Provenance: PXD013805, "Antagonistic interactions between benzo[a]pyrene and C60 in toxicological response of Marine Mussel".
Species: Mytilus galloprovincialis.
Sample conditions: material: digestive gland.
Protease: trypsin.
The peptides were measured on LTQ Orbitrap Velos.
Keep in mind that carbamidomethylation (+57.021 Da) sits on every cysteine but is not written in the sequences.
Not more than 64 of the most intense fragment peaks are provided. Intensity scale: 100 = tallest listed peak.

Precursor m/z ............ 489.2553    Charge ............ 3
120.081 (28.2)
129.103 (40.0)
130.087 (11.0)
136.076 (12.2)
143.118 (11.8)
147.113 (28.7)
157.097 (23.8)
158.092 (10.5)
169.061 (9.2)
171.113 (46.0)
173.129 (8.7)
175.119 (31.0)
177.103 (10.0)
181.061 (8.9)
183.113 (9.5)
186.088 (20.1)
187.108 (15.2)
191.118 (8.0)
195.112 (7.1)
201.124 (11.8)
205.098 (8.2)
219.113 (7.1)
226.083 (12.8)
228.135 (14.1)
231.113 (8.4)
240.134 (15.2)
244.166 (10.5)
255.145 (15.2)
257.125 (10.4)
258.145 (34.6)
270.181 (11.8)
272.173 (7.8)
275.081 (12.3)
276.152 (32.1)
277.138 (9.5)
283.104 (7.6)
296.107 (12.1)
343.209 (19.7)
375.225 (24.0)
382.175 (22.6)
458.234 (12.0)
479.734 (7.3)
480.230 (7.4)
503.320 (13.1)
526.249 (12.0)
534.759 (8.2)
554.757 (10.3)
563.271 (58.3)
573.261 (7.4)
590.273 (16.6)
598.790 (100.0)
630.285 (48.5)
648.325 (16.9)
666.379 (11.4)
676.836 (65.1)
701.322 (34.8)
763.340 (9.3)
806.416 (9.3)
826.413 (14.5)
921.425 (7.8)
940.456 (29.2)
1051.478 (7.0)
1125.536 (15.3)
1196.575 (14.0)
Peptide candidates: {"IGVAGQNCYKVEK": "confident"}
Modified residues: only the fixed ones; Chemical formula: C63H104N18O20S; Bonds covered: 12 of 12; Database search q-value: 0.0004
Explained peaks: 147.113 = y_1 | 276.152 = y_2 | 375.225 = y_3 | 503.320 = y_4 | 666.379 = y_5 | 826.413 = y_6 | 940.456 = y_7 | 534.759 = y_8++ | 1125.536 = y_9 | 563.271 = y_9++ | 1196.575 = y_10 | 598.790 = y_10++ | 648.325 = y_11++ | 676.836 = y_12++ | 171.113 = b_2 | 270.181 = b_3 | 129.103 = y_1-H2O | 130.087 = y_1-NH3 | 258.145 = y_2-H2O | 526.249 = y_8-NH3++ | 554.757 = y_9-NH3++ | 590.273 = y_10-NH3++ | 143.118 = a_2 | 157.097 = GV internal | 158.092 = GQ-CO internal | 186.088 = GQ internal | 228.135 = GVA internal | 257.125 = AGQ internal | 275.081 = NC internal | 136.076 = immonium Y